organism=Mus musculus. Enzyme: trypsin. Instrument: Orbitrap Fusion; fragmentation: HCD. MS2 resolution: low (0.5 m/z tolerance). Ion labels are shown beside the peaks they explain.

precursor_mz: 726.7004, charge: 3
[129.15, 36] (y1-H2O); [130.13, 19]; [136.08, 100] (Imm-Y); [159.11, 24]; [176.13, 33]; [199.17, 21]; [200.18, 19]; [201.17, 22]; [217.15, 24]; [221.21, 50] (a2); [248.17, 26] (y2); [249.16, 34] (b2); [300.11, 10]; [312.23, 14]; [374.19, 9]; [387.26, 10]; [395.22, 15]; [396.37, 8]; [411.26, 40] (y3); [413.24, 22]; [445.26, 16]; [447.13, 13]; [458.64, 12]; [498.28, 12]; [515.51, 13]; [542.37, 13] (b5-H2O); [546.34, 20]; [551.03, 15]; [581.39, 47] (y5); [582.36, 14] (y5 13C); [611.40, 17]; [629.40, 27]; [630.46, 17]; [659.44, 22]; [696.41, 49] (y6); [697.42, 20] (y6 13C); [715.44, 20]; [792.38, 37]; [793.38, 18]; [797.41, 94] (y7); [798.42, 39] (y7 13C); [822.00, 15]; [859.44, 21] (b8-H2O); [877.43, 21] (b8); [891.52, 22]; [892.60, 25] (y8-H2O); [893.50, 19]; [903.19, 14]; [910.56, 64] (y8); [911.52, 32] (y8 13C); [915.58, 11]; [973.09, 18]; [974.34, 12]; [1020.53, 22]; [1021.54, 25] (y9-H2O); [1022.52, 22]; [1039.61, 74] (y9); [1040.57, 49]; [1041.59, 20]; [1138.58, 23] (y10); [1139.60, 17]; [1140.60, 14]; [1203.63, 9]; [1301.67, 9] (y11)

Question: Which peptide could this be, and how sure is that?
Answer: FTPTLTSEYVELTDGLYTK [secure, 99%]

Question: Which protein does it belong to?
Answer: Polynucleotide 5'-hydroxyl-kinase NOL9 (Nol9, Q3TZX8), residues 457 to 475.